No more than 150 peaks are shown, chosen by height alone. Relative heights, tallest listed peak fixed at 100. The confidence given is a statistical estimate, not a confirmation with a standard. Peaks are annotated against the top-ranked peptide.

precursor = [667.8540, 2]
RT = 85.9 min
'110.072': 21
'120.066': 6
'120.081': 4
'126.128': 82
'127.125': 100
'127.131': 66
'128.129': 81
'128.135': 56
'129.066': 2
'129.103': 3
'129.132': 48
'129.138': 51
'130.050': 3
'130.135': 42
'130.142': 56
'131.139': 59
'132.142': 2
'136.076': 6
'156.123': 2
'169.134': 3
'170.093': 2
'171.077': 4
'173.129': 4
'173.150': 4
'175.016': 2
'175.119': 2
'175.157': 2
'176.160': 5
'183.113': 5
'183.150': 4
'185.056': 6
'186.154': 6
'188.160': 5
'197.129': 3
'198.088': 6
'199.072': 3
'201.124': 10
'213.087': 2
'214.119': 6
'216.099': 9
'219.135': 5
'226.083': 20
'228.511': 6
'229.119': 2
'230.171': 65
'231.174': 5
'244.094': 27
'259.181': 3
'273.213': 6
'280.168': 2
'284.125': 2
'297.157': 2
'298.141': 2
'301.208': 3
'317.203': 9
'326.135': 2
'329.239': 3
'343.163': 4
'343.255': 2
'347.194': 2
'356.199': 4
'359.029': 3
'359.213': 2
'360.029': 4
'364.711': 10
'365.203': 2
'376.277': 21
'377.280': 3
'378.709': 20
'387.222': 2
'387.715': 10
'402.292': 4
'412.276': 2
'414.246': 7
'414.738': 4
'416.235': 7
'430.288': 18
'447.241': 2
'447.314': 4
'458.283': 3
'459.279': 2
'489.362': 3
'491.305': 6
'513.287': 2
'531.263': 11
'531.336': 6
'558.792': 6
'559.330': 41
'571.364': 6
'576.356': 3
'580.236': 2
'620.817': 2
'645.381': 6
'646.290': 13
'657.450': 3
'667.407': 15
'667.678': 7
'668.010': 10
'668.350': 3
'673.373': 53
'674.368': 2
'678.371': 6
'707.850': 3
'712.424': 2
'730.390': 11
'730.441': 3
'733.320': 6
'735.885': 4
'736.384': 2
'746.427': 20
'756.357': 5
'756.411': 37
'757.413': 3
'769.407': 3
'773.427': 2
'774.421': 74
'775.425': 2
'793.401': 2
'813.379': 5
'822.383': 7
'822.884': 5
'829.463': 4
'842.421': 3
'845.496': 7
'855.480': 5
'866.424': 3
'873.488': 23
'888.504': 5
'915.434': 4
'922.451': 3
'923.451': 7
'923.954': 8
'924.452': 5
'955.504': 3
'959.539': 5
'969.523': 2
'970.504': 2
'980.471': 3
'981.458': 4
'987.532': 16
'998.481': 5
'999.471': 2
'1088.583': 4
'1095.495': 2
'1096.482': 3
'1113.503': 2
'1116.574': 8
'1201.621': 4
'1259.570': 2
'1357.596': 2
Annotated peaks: 120.066 = y1+, 126.128 = reporter ion, 127.125 = reporter ion, 127.131 = reporter ion, 128.129 = reporter ion, 128.135 = reporter ion, 129.132 = reporter ion, 129.138 = reporter ion, 130.135 = reporter ion, 130.142 = reporter ion, 131.139 = reporter ion, 132.142 = reporter ion isotope, 201.124 = y2-H2O+, 219.135 = y2+, 230.171 = cleaved tag, 231.174 = cleaved tag isotope, 317.203 = b1+, 343.163 = int. VNE, 402.292 = a2+, 412.276 = b2-H2O+, 430.288 = b2+, 531.336 = a3+, 559.330 = b3+, 645.381 = a4+, 673.373 = b4+, 746.427 = a5+, 756.411 = b5-H2O+, 757.413 = b5-H2O+ isotope, 774.421 = b5+, 775.425 = b5+ isotope, 845.496 = a6+, 855.480 = b6-H2O+, 873.488 = b6+, 959.539 = a7+, 969.523 = b7-H2O+, 970.504 = b7-NH3+, 987.532 = b7+, 1088.583 = a8+, 1116.574 = b8+
Call: [TMT6plex]-SLENTVNEVT
Estimated confidence: almost certain, 99%
Modified residues: a TMT 6/10/11-plex tag on the N-terminus; Precursor error: +0.5 ppm; Cleavages seen: 9 of 9; From protein: Glycogen [starch] synthase isoform 1 (GSY1, P23337); Protein positions: 377-386; Observed mass: 1333.693 Da; Peptide ends: one end was not made by the enzyme; Stretches of unproven order: none

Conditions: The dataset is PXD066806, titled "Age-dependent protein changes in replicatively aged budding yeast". The sample was obtained from Saccharomyces cerevisiae. The sample: strain: BY4743 (diploid); material: isolated nuclei. Proteolysis was carried out with trypsin. Mass spectrometer: Q Exactive.